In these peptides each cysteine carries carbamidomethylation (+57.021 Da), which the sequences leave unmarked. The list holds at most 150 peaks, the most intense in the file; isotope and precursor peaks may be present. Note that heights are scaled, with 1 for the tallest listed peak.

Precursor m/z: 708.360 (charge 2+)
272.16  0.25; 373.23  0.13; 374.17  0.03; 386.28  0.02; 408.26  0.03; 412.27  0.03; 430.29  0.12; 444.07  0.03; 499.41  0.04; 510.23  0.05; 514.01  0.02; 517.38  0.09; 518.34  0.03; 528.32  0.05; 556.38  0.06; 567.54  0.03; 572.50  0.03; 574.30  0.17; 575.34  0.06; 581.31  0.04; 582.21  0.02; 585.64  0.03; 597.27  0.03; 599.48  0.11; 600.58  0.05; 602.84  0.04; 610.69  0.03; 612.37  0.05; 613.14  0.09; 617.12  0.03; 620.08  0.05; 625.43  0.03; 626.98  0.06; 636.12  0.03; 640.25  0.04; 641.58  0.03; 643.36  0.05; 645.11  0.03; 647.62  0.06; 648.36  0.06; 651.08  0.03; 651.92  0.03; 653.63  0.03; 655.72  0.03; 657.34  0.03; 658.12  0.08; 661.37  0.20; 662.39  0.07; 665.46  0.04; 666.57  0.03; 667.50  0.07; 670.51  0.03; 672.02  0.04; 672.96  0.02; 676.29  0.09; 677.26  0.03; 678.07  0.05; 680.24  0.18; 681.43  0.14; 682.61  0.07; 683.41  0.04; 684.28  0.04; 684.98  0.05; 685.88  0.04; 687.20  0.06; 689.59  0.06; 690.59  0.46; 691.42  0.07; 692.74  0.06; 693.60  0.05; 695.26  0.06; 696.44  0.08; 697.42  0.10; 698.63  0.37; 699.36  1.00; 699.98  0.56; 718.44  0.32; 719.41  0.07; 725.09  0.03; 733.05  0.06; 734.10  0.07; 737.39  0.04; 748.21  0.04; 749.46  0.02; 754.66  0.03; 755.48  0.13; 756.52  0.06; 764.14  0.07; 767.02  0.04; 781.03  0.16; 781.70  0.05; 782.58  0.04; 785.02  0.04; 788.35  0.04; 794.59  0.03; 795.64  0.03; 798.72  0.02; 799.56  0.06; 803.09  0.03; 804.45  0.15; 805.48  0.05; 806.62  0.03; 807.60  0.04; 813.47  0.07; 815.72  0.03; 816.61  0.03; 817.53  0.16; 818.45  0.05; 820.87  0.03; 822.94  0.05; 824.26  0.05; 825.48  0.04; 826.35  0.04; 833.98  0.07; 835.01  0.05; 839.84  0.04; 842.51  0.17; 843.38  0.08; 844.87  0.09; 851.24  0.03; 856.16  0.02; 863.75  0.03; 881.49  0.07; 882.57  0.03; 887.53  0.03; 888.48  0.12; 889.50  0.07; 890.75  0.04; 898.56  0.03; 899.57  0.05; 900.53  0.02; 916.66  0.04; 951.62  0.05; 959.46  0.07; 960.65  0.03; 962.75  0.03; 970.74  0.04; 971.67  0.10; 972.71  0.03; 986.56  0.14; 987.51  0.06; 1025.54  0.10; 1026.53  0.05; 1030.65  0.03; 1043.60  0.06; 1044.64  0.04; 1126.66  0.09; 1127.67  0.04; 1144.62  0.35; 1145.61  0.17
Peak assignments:
y2 272.16
y3 373.23
y3 iso1 374.17
b5 386.28
y4 430.29
y5 517.38
y5 iso1 518.34
b7 528.32
y6-H2O 556.38
y6 574.30
y6 iso1 575.34
b8 599.48
b8 iso1 600.58
y7 661.37
y7 iso1 662.39
precursor-H2O^2 699.36
y8 718.44
y8 iso1 719.41
b10 755.48
b10 iso1 756.52
y9 817.53
y9 iso1 818.45
b11 842.51
b11 iso1 843.38
b12-H2O 881.49
b12-H2O iso1 882.57
y10 888.48
y10 iso1 889.50
b12 899.57
b12 iso1 900.53
b13 986.56
b13 iso1 987.51
b14-H2O 1025.54
b14-H2O iso1 1026.53
y12 1030.65
b14 1043.60
b14 iso1 1044.64
b15-H2O 1126.66
b15-H2O iso1 1127.67
b15 1144.62
b15 iso1 1145.61
Putative peptide: ATAAAAAAVGSGSGTPR (prob. 99%)
Calculated mass: 1414.7165 Da | Explained intensity: 43% | Cleavages seen: 10 of 16 | Protein match: Pentacotripeptide-repeat region of PRORP domain-containing protein (CHLRE_09g412150v5, A0A2K3DFQ8) | Order not fixed by the main ion series: A1-A5, P16-R17

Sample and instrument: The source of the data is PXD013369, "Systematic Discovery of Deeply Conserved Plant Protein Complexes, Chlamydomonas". Organism: Chlamydomonas reinhardtii. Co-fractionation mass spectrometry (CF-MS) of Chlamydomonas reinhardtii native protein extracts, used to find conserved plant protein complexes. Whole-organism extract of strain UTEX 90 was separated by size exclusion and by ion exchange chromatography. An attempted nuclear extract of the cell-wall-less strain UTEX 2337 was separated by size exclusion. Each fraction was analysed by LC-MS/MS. Sample details: run type: fraction series; strain: UTEX 2337 (cell wall-less); material: whole cells; extract: nuclear extract (CelLytic PN kit); method: size exclusion fractionation (BioSep-SEC-s4000), Orbitrap Fusion; fraction: 34. The digestion used trypsin. Low-resolution MS/MS; allow 0.5 m/z on fragment masses.